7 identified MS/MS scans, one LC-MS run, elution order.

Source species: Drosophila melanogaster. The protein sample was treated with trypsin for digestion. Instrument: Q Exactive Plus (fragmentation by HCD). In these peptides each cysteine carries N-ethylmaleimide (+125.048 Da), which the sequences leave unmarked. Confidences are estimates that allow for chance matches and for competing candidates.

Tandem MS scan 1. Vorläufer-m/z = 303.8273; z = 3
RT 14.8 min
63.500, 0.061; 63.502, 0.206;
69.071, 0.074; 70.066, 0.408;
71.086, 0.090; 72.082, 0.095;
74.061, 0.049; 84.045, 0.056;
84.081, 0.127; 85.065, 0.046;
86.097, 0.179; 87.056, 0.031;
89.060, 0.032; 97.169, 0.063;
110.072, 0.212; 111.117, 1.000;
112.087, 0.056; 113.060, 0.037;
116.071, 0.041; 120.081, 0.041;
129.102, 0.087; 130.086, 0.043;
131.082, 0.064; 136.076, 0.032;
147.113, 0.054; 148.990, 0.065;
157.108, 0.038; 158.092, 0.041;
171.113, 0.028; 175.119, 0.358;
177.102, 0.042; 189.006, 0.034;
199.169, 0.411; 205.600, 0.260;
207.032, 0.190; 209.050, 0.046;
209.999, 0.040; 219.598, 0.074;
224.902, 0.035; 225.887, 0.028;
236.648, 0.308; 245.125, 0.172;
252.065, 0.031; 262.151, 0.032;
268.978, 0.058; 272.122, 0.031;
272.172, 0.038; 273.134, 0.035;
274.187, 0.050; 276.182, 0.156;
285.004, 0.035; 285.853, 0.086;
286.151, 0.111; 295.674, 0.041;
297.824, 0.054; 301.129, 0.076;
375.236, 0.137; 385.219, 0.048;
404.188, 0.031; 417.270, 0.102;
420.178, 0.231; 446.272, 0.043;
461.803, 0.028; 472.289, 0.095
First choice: HYHPTVR
Assignment confidence: 99%
Mods: none; Chemical formula: C41H60N14O10; Theoretical neutral mass: 908.4617 Da; From protein: Nucleolar complex protein 3 (Noc3, Q9VI82); Position in protein: 718-724; Measured neutral mass: 908.460 Da
Fragment matches:
70.066  imm(P)
175.119  y1
236.648  y4 2+
420.178  b3-H2O
110.072  imm(H)
375.236  y3
472.289  y4
72.082  imm(V)
301.129  b2
219.598  b3 2+
112.087  imm(R-NH3)
297.824  precursor-H2O 3+
274.187  y2
74.061  imm(T)
158.092  y1-NH3
157.108  y1-H2O
273.134  a2
136.076  imm(Y)

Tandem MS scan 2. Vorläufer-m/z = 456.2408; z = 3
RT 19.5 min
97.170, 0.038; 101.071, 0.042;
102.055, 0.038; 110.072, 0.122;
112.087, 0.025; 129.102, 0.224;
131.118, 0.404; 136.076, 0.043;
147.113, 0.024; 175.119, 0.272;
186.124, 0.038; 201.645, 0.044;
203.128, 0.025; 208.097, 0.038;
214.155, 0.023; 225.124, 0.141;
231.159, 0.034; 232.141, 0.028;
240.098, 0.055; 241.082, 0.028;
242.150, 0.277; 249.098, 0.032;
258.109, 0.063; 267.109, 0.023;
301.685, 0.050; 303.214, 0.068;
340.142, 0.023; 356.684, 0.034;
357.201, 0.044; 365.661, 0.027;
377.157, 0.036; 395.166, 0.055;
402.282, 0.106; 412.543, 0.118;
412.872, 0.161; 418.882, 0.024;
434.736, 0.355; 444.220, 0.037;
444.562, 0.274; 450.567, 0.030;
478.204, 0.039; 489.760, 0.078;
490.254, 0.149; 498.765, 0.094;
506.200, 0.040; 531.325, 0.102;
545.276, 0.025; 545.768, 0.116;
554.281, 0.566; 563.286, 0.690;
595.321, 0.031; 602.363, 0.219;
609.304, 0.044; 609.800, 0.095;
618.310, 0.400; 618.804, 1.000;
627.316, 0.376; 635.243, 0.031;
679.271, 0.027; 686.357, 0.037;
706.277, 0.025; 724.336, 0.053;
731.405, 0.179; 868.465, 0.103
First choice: LQEQHEAEVKR
Assignment confidence: 99%
Mods: none; Chemical formula: C57H95N19O20; Theoretical neutral mass: 1365.7001 Da; Measured neutral mass: 1365.701 Da
Fragment matches:
618.804  y10-NH3 2+
563.286  y9 2+
554.281  y9-H2O 2+
627.316  y10 2+
434.736  y7 2+
242.150  b2
175.119  y1
602.363  y5
731.405  y6
490.254  y8-NH3 2+
225.124  b2-NH3
110.072  imm(H)
402.282  y3
868.465  y7
531.325  y4
498.765  y8 2+
489.760  y8-H2O 2+
303.214  y2
258.109  internal QE
240.098  internal QE-H2O
395.166  internal EQH
301.685  y5 2+
201.645  y3 2+
357.201  y6-H2O 2+
101.071  imm(Q)
102.055  imm(E)
377.157  internal EQH-H2O
249.098  internal HE-H2O
450.567  precursor-NH3 3+
112.087  imm(R-NH3)
214.155  a2
267.109  internal HE

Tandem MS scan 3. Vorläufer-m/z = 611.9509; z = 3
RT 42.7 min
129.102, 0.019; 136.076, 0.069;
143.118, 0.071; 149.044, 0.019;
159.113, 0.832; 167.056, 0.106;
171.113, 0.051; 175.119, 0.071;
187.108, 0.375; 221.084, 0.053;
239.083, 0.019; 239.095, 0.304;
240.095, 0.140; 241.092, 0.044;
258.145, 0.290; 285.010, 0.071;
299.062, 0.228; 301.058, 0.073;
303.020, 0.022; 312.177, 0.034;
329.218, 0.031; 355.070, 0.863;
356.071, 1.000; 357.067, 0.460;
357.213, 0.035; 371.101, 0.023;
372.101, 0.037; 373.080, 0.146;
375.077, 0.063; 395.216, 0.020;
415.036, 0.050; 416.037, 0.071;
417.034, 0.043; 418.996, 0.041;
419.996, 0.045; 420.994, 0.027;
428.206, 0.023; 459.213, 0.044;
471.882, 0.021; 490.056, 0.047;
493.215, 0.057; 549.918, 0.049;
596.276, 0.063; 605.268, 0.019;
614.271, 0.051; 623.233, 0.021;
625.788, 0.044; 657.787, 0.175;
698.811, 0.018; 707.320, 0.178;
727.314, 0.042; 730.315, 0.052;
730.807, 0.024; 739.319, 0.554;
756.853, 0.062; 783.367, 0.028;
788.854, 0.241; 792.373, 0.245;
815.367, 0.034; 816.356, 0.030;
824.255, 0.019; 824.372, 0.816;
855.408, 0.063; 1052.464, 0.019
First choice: SVAVYSEQDKMHM(+15.99)HR
Assignment confidence: 99%
Mods: oxidation on M13; Chemical formula: C76H120N24O25S2; Theoretical neutral mass: 1832.8298 Da; From protein: Pyruvate carboxylase (Pcb, Q0E9E2); Position in protein: 65-79; Measured neutral mass: 1832.831 Da
Fragment matches:
159.113  a2
824.372  y13 2+
739.319  y11 2+
187.108  b2
258.145  b3
792.373  y13-CH4SO 2+
788.854  y12 2+
707.320  y11-CH4SO 2+
657.787  y10 2+
143.118  internal VA-CO
175.119  y1
136.076  imm(Y)
855.408  y6
596.276  y4
756.853  y12-CH4SO 2+
730.315  y11-H2O 2+
614.271  y9 2+
171.113  internal VA
549.918  y13 3+
625.788  y10-CH4SO 2+
459.213  y3
727.314  y5
357.213  b4
312.177  y2
815.367  y13-H2O 2+
329.218  a4
730.807  y11-NH3 2+
428.206  y6 2+
395.216  y3-CH4SO
605.268  y9-H2O 2+

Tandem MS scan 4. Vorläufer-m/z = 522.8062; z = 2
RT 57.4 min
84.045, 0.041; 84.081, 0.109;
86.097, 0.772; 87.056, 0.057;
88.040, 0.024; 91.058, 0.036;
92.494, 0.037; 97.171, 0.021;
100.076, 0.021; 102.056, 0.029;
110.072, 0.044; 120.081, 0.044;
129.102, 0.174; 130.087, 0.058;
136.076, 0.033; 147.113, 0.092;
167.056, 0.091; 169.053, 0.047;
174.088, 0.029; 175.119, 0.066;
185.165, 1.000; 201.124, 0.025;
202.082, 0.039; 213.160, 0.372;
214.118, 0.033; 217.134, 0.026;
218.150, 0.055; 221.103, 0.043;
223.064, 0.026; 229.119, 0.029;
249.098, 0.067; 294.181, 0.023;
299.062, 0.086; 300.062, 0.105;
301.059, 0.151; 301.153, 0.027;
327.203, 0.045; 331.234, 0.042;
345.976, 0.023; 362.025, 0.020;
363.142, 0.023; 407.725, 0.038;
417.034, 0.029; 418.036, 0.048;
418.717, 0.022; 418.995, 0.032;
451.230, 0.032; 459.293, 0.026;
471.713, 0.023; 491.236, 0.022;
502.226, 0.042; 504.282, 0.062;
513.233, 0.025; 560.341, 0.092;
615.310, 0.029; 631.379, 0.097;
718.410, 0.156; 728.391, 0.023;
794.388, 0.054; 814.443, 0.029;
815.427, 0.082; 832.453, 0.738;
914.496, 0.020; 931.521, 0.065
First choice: LVNSATQIAK
Assignment confidence: 99%
Mods: none; Chemical formula: C45H81N13O15; Theoretical neutral mass: 1043.5975 Da; From protein: MMS19 nucleotide excision repair protein (Mms19, Q95U54); Position in protein: 19-28; Measured neutral mass: 1043.598 Da
Fragment matches:
185.165  a2
86.097  imm(L/I)
832.453  y8
213.160  b2
129.102  y1-H2O
718.410  y7
84.081  imm(K-NH3)
631.379  y6
147.113  y1
560.341  y5
815.427  y8-NH3
931.521  y9
130.087  y1-NH3
87.056  imm(N)
218.150  y2
327.203  b3
331.234  y3
84.045  imm(Q-NH3)
202.082  internal NS
407.725  y8-H2O 2+
214.118  internal VN
814.443  y8-H2O
174.088  internal NS-CO
301.153  internal VNS
459.293  y4
201.124  y2-NH3
914.496  y9-NH3

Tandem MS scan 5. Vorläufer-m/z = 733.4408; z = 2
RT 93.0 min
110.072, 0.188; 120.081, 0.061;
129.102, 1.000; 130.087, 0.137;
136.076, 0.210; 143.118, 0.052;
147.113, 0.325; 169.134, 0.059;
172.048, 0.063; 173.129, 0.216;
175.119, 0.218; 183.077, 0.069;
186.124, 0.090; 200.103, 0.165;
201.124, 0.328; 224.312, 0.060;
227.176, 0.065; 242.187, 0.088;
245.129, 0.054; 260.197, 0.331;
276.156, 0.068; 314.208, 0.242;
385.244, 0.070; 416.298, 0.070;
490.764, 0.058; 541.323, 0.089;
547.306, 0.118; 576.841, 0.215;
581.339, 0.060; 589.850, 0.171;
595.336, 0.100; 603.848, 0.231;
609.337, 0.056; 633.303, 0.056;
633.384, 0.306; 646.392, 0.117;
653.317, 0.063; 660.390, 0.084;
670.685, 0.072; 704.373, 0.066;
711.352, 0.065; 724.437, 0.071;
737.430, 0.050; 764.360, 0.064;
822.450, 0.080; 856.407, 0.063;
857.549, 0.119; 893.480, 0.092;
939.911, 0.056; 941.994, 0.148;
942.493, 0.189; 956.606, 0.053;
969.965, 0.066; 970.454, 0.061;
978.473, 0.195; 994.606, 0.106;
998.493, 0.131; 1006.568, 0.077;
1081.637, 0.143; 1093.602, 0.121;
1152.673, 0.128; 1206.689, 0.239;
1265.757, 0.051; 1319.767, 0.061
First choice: SLLASHKENLIIK
Assignment confidence: 99%
Mods: none; Chemical formula: C66H116N18O19; Theoretical neutral mass: 1464.8664 Da; From protein: Transport and Golgi organization protein 1 (Tango1, Q9VMA7); Position in protein: 836-848; Measured neutral mass: 1464.867 Da
Fragment matches:
129.102  y1-H2O
260.197  y2
201.124  b2
147.113  y1
633.384  y11 2+
314.208  b3
1206.689  b11
603.848  b11 2+
173.129  a2
576.841  y10 2+
110.072  imm(H)
1081.637  y9
130.087  y1-NH3
1152.673  y10
1093.602  b10
857.549  y7
547.306  b10 2+
994.606  y8
595.336  b11-NH3 2+
541.323  y9 2+
242.187  y2-H2O
660.390  b12 2+
724.437  precursor-H2O 2+
385.244  b4
227.176  internal LL
1319.767  b12
581.339  a6
490.764  b9 2+
609.337  b6
1265.757  y11
737.430  b7

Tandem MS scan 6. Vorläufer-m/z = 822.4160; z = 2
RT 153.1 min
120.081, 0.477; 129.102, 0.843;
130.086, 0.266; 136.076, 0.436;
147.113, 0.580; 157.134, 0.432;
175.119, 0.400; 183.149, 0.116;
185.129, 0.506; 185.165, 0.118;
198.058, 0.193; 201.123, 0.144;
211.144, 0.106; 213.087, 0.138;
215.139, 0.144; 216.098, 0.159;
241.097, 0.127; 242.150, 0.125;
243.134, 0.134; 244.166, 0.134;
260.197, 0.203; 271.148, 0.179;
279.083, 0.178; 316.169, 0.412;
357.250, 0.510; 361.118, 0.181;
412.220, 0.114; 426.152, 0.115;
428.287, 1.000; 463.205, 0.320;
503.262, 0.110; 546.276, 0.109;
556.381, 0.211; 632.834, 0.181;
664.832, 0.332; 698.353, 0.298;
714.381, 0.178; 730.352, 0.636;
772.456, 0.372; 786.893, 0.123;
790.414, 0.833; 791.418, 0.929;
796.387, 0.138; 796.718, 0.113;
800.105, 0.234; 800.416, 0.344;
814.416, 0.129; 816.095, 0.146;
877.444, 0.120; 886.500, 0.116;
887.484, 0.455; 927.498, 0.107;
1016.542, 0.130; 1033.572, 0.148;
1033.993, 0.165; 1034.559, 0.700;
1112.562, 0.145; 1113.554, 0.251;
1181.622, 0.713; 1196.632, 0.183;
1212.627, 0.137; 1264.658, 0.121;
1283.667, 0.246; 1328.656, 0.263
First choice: ALMM(+15.99)FFDSEKPALK
Assignment confidence: 99%
Mods: oxidation on M4; Chemical formula: C75H118N16O21S2; Theoretical neutral mass: 1642.8099 Da; Measured neutral mass: 1642.817 Da
Fragment matches:
428.287  y4
129.102  y1-H2O
790.414  precursor-CH4SO 2+
1181.622  y10
1034.559  y9
730.352  y12 2+
147.113  y1
185.129  b2
120.081  imm(F)
887.484  y8
157.134  a2
316.169  b3
772.456  y7
664.832  y11 2+
463.205  b4
698.353  y12-CH4SO 2+
130.086  y1-NH3
1328.656  y11
556.381  y5
260.197  y2
632.834  y11-CH4SO 2+
279.083  internal MM(+15.99)
1016.542  y9-H2O
786.893  y13 2+
1264.658  y11-CH4SO
426.152  internal MM(+15.99)F
546.276  b5-CH4SO

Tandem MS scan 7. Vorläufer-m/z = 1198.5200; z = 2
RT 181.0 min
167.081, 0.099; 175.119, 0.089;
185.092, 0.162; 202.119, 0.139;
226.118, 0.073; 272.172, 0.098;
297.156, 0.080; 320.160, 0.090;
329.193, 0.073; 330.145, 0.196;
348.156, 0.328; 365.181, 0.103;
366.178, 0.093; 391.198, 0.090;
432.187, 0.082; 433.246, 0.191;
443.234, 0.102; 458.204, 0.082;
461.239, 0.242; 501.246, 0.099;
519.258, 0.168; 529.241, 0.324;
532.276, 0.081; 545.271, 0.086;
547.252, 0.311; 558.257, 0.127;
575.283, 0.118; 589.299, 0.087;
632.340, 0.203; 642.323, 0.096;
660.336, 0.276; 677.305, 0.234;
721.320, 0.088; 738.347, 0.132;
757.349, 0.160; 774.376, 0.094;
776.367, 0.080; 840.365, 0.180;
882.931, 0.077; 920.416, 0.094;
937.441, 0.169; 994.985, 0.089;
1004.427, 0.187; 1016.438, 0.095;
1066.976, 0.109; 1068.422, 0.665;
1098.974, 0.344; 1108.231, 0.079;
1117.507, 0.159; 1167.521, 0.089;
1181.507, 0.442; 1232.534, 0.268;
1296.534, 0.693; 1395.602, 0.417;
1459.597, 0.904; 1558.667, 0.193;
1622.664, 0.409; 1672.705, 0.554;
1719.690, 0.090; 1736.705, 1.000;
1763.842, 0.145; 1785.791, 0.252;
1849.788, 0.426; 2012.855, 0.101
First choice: AGAPSYINYYDICYSM(+15.99)NGPR
Assignment confidence: 99%
Mods: oxidation on M16; Chemical formula: C106H150N26O34S2; Theoretical neutral mass: 2395.0249 Da; From protein: Nuclear pore complex protein Nup214 (Nup214, Q9W1X4); Position in protein: 264-283; Measured neutral mass: 2395.025 Da
Fragment matches:
1736.705  y13
1459.597  y11
1296.534  y10
1068.422  y8
1672.705  y13-CH4SO
1181.507  y9
1849.788  y14
1395.602  y11-CH4SO
1622.664  y12
1098.974  y17 2+
348.156  internal PSY
529.241  b6-H2O
547.252  b6
660.336  b7
1232.534  y10-CH4SO
1785.791  y14-CH4SO
461.239  internal PSYI
677.305  y6
632.340  a7
330.145  internal PSY-H2O
1558.667  y12-CH4SO
1004.427  y8-CH4SO
840.365  y7
937.441  b9
519.258  a6
185.092  internal PS
757.349  b8-NH3
1117.507  y9-CH4SO
738.347  internal PSYINY
575.283  internal PSYIN
1066.976  y17-CH4SO 2+
443.234  y4
2012.855  y15
167.081  internal PS-H2O
272.172  y2
642.323  b7-H2O
920.416  b9-NH3
774.376  b8
366.178  b5-H2O
1719.690  y13-NH3
391.198  internal YIN
175.119  y1
776.367  y7-CH4SO
297.156  b4
226.118  internal GAP
329.193  y3